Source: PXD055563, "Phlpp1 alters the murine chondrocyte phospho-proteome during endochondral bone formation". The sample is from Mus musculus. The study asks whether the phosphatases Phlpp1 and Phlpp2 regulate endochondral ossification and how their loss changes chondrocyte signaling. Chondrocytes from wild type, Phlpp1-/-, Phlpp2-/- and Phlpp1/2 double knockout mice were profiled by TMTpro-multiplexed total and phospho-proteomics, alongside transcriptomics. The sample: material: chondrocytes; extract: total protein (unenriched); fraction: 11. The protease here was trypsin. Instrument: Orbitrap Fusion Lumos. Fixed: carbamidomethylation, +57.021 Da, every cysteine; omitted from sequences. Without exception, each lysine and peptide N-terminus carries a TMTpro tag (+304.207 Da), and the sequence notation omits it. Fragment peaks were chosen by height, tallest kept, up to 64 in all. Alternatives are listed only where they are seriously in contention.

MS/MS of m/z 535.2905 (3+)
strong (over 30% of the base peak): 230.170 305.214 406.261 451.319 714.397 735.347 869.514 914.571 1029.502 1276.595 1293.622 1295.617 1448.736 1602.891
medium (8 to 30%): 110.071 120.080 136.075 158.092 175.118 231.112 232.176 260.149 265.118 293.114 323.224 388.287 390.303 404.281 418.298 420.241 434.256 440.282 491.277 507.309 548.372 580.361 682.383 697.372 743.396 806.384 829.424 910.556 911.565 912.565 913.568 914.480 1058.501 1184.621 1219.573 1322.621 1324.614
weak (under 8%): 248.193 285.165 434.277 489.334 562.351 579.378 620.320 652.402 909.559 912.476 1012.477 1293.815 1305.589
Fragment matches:
- y1, 451.319
- y4, 869.514
- y7, 1184.621
- b1, 420.241
- b3, 620.320
- b4, 735.347
- imm(F), 120.080
- cleaved tag, 305.214
Assignment: DEADFRDK, probability 0.85
Modifications: only the fixed ones; Monoisotopic mass: 1602.8499 Da; Intensity explained: 16%; Bonds covered: 4 of 7; Neutral mass: 1602.850 Da; Stretches of unproven order: E2-A3, F5-D7